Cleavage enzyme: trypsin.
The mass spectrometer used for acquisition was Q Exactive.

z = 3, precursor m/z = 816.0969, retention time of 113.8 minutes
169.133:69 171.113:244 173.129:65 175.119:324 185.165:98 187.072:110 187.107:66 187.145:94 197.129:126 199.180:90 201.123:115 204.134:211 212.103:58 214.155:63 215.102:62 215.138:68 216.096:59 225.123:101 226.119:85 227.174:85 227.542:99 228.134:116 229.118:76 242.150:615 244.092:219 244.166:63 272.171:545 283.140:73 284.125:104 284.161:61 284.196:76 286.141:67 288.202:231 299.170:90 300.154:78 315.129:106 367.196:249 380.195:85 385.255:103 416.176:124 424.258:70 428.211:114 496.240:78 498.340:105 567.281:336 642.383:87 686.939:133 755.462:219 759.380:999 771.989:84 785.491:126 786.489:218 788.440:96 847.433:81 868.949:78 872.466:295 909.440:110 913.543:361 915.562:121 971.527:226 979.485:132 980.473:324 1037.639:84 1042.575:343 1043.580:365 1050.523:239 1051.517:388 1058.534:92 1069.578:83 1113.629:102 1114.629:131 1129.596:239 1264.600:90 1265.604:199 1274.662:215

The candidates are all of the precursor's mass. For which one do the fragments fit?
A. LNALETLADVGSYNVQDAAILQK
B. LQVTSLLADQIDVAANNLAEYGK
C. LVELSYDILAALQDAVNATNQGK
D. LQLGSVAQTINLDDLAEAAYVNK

LQVTSLLADQIDVAANNLAEYGK, labeled B.

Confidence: 99%
Explained peaks: 242.150 is b2, 567.281 is y5, 367.196 is y3, 1050.523 is y10, 755.462 is b7, 204.134 is y2, 979.485 is y9, 428.211 is internal LADQ, 315.129 is internal ADQ, 225.123 is b2-NH3, 1264.600 is y12, 299.170 is internal NLA, 642.383 is b6, 1069.578 is b10, 496.240 is y4, 300.154 is internal LAD, 424.258 is b4-H2O, 286.141 is internal DVA, 187.107 is y2-NH3, 214.155 is a2
Apparently also in the isolation window: FHMPFVQLGLC(+57.02)AEGASSLLIPR [z=3] - 175.119 is y1, 272.171 is y2, 385.255 is y3, 416.176 is b3, 498.340 is y4, 785.491 is y7, 913.543 is y9, 1113.629 is y11